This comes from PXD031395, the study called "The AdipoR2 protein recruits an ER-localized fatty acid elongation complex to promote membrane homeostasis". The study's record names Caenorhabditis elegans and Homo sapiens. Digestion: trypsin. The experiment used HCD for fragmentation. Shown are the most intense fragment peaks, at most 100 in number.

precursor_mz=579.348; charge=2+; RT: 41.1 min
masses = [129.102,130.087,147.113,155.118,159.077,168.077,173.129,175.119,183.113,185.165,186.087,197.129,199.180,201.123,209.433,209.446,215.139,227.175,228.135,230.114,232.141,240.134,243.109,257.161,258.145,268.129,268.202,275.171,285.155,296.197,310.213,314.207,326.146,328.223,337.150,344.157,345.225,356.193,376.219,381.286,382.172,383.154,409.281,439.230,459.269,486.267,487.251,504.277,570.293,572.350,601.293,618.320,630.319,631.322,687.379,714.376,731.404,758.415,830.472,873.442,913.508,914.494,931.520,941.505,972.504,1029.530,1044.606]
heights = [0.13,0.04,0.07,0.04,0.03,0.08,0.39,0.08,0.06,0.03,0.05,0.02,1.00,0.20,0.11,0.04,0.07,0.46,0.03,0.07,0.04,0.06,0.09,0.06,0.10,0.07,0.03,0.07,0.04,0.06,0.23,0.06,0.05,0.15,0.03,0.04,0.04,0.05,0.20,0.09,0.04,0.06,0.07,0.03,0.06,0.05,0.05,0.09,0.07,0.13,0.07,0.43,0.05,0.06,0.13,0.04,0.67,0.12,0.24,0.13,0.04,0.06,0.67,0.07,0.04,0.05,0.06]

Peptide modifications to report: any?
The answer is no.

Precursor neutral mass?
1156.681 Da; that is (m/z − 1.00728) times 2.

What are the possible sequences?
LLTVINQTQK
Match probability: 99%

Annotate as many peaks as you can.
mz,ion
147.113,y1
275.171,y2
376.219,y3
504.277,y4
618.320,y5
731.404,y6
830.472,y7
931.520,y8
1044.606,y9
227.175,b2
328.223,b3
129.102,y1-H2O
130.087,y1-NH3
257.161,y2-H2O
258.145,y2-NH3
486.267,y4-H2O
487.251,y4-NH3
601.293,y5-NH3
714.376,y6-NH3
913.508,y8-H2O
914.494,y8-NH3
310.213,b3-H2O
409.281,b4-H2O
199.180,a2
173.129,internal TV-CO
183.113,internal TV-H2O
197.129,internal LT-H2O
201.123,internal TV
215.139,internal LT
228.135,internal IN
230.114,internal QT
243.109,internal NQ
296.197,internal LTV-H2O
314.207,internal LTV
326.146,internal NQT-H2O
344.157,internal NQT
356.193,internal INQ